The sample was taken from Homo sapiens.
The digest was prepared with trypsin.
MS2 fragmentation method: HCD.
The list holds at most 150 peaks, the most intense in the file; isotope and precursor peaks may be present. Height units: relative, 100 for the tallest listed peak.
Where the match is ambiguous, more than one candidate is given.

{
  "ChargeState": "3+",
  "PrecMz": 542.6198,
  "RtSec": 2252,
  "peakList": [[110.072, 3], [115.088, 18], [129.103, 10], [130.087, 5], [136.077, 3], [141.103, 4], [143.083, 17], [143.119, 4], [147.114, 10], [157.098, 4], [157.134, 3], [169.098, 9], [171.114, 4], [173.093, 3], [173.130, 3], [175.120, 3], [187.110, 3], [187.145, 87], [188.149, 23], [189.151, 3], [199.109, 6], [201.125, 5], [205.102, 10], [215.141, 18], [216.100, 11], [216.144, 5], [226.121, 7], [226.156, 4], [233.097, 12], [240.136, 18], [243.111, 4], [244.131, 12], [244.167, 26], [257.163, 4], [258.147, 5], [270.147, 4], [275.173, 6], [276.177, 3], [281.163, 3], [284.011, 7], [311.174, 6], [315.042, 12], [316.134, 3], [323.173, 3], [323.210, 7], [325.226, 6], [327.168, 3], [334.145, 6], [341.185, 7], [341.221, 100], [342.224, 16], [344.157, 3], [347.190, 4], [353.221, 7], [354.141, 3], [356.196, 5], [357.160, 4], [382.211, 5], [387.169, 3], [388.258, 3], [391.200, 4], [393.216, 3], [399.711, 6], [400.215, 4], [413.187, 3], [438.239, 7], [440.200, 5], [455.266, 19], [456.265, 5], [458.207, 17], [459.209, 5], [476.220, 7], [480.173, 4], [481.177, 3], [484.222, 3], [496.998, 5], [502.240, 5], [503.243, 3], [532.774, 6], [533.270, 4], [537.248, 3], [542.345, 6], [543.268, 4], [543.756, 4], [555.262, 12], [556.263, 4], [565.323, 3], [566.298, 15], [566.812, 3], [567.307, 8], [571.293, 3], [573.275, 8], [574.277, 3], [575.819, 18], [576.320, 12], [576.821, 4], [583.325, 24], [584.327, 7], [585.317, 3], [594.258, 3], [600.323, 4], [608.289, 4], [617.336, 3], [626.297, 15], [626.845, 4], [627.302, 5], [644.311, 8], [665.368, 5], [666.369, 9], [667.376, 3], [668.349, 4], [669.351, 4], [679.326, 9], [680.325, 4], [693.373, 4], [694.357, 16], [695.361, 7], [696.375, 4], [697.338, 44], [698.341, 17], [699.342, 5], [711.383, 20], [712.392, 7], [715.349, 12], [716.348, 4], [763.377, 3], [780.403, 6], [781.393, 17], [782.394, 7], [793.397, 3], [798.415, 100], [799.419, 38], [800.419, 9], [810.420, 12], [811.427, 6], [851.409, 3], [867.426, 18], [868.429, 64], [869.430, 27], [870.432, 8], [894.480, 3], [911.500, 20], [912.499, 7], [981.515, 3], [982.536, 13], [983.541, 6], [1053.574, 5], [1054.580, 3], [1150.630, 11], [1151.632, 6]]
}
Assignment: AATMTPAAISQQNPPK
Confidence: 99%
Competing matches: nothing close
Modifications: none; Molecular formula: C69H116N20O23S; Mass error: +8.2 ppm; Bond coverage: 13 of 15; Species: Homo sapiens; Precursor neutral mass: 1624.838 Da; Stretches of unproven order: M4-T5
Interpreted peaks: 115.088 = a2+; 129.103 = y1-H2O+; 130.087 = y1-NH3+; 141.103 = internal PA-CO; 143.083 = b2+; 147.114 = y1+; 169.098 = internal PA; 171.114 = y3++; 173.093 = internal AT; 173.130 = internal IS-CO; 199.109 = internal TP; 201.125 = internal IS; 205.102 = internal TM-CO; 216.100 = internal SQ; 226.121 = b3-H2O+; 226.156 = y2-H2O+; 233.097 = internal TM; 240.136 = internal PAA; 243.111 = internal QN; 244.131 = b3+; 244.167 = y2+; 270.147 = internal TPA; 316.134 = internal TMT-H2O; 323.210 = y3-H2O+; 334.145 = internal TMT; 341.185 = internal TPAA; 341.221 = y3+; 342.224 = y3+ isotope; 344.157 = internal SQQ; 353.221 = internal PAAI; 356.196 = y6++; 357.160 = b4-H2O+; 391.200 = y7-NH3++; 399.711 = y7++; 400.215 = y7++ isotope; 438.239 = y4-NH3+; 455.266 = y4+; 456.265 = y4+ isotope; 458.207 = b5-H2O+; 459.209 = b5-H2O+ isotope; 476.220 = b5+; 555.262 = b6-H2O+; 556.263 = b6-H2O+ isotope; 566.298 = y5-NH3+; 566.812 = y11-H2O++; 573.275 = b6+; 574.277 = b6+ isotope; 575.819 = y11++; 576.320 = y11++ isotope; 576.821 = y11++ 2nd isotope; 583.325 = y5+; 584.327 = y5+ isotope; 617.336 = y12-H2O++; 626.297 = b7-H2O+; 627.302 = b7-H2O+ isotope; 644.311 = b7+; 694.357 = y6-NH3+; 695.361 = y6-NH3+ isotope; 697.338 = b8-H2O+; 698.341 = b8-H2O+ isotope; 699.342 = b8-H2O+ 2nd isotope; 711.383 = y6+; 712.392 = y6+ isotope; 715.349 = b8+; 716.348 = b8+ isotope; 780.403 = y7-H2O+; 781.393 = y7-NH3+; 782.394 = y7-NH3+ isotope; 798.415 = y7+; 799.419 = y7+ isotope; 800.419 = y7+ 2nd isotope; 810.420 = b9-H2O+; 811.427 = b9-H2O+ isotope; 894.480 = y8-NH3+; 911.500 = y8+; 912.499 = y8+ isotope; 982.536 = y9+; 983.541 = y9+ isotope; 1053.574 = y10+; 1054.580 = y10+ isotope; 1150.630 = y11+; 1151.632 = y11+ isotope